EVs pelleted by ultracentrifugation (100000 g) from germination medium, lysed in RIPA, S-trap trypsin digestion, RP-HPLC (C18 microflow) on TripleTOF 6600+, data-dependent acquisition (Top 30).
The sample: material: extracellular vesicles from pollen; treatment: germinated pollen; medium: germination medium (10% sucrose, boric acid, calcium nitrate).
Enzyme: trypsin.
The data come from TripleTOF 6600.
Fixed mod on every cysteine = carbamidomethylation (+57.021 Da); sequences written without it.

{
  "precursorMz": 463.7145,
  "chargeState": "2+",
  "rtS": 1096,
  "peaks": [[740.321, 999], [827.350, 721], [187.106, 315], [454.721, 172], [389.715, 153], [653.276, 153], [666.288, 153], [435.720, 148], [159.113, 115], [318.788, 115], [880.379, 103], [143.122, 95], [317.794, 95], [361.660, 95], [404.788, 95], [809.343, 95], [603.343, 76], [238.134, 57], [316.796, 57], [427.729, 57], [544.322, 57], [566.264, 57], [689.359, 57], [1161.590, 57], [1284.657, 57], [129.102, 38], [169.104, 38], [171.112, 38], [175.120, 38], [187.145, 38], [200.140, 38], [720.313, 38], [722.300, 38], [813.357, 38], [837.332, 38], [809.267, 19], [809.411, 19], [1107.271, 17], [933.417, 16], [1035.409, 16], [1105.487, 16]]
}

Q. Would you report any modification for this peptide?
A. None.

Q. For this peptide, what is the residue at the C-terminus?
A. Residue: arginine (R).

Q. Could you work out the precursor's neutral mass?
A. It comes to 925.414 Da, via (m/z − 1.00728) × 2.

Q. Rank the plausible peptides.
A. VSSSDFER
Est. probability: 99%

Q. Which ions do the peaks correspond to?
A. 159.11 a2, 175.12 y1, 187.11 b2, 361.66 y6-H2O++, 566.26 y4, 653.28 y5, 722.30 y6-H2O, 740.32 y6, 809.34 y7-H2O, 827.35 y7

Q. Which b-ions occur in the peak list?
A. b2.

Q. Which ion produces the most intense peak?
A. Ion: y6. m/z: 740.321. Corresponds to the last 6 residues (SSDFER), charge 1+.

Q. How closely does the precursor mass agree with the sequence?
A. Calculation gives m/z 463.7143, hence an error of +0.3 ppm.

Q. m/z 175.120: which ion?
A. m/z 175.120 corresponds to y1, i.e. the last residue (R), charge 1+.